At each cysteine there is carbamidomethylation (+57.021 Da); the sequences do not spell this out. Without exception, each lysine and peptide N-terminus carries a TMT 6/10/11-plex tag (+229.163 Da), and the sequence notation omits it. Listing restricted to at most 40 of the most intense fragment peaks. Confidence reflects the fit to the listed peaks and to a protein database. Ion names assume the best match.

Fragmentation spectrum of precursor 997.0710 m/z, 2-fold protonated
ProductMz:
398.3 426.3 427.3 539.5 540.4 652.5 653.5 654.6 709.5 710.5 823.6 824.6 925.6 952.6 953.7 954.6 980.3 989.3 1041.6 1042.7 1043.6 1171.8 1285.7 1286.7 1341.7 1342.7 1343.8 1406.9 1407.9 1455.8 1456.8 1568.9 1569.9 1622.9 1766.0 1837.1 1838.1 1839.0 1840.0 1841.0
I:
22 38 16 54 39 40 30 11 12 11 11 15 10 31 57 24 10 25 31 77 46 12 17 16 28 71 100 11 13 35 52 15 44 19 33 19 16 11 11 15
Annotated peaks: 398.3 (a2) | 426.3 (b2) | 539.5 (b3) | 652.5 (b4) | 709.5 (b5) | 823.6 (b6) | 952.6 (b7) | 1041.6 (y10) | 1341.7 (y13)
Leading candidate: PVLIGNEPSLGVSQPTR (75%) or none of these (25%)
Observed mass: 1992.127 Da

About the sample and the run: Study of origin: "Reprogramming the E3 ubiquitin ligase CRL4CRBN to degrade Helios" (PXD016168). The sample material stems from Homo sapiens. Sample details: run type: fraction series; strain: Jurkat; material: cells; health: T-cell acute lymphoblastic leukemia cell line; time: 4 hours; tmt channels: vehicle (DMSO) x3, ALV1 1 µM, ALV2 1 µM; fraction: 14. The sample was digested using trypsin. Note that the data were acquired on Orbitrap Fusion Lumos with CID fragmentation. The fragment scans are low resolution (about ±0.5 m/z).